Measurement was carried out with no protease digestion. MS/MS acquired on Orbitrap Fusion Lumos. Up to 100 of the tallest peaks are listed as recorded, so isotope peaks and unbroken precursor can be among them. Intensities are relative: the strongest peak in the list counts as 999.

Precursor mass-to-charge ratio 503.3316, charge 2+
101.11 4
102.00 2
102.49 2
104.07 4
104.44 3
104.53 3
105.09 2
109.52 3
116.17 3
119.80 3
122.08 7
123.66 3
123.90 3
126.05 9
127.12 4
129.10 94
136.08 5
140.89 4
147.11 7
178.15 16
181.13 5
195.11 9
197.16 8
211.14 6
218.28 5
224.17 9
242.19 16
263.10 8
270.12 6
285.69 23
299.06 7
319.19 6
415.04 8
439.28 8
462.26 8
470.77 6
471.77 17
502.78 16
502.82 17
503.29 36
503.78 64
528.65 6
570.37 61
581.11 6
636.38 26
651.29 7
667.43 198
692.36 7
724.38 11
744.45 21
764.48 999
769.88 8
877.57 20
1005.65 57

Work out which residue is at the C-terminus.
Lysine, symbol K.

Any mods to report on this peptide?
No, none.

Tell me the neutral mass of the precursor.
1004.649 Da, which is the difference m/z − 1.00728 multiplied by 2.

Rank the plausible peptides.
KLPPPVARK
Estimated confidence: very strong, 99%

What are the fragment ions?
- 101.11: a1
- 129.10: y1-H2O
- 147.11: y1
- 195.11: int PP
- 211.14: int LP
- 224.17: b2-H2O
- 242.19: b2
- 285.69: y5²⁺
- 439.28: y8²⁺
- 570.37: y5
- 667.43: y6
- 764.48: y7
- 877.57: y8
- 1005.65: parent

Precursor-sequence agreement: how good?
The m/z calculates to 503.3320, so the error is -0.8 ppm.

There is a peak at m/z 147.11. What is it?
For m/z 147.11, the assignment is y1: the last residue (K), charge 1+.

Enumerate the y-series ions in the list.
y1, y5, y6, y7 and y8.